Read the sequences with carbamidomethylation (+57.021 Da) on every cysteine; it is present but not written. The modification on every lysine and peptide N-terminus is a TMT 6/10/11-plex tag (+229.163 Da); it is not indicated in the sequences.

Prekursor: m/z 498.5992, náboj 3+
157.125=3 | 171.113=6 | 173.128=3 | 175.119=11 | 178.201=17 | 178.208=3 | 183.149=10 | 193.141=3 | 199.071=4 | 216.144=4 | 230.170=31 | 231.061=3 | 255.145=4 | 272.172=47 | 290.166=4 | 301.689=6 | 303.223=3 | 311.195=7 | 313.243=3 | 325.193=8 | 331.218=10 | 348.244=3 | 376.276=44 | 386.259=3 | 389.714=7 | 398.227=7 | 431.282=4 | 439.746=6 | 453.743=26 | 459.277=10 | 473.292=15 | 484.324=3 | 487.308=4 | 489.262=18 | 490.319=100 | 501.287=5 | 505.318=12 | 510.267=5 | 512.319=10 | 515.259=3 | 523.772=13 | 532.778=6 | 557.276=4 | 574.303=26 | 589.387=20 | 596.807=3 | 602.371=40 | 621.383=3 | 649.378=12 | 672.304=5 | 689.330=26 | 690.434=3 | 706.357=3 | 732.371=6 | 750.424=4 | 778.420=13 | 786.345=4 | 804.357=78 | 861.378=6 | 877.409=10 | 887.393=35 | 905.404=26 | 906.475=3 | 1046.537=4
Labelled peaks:
tag ion	230.170
DD internal	231.061
a1	303.223
b1	331.218
y1	376.276
a2	431.282
b2	459.277
y2-NH3	473.292
y2	490.319
b3-NH3	557.276
b3	574.303
y3	589.387
b4-NH3	672.304
b4	689.330
y4	690.434
b5-H2O	786.345
b5	804.357
a6	877.409
b6-H2O	887.393
b6	905.404
Candidate: TQDDDTVNK
Certainty: 0.99
Other candidates: -
Mods: only the fixed ones
Calculated monoisotopic mass: 1492.7775 Da
Precursor error: -1.2 ppm
Share of listed intensity explained: 55%
Bond coverage: 8 of 8
Neutral mass: 1492.776 Da

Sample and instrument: Sample organism: Mus musculus. The peptides result from digestion with trypsin. Data were collected with HCD fragmentation on Orbitrap Fusion Lumos.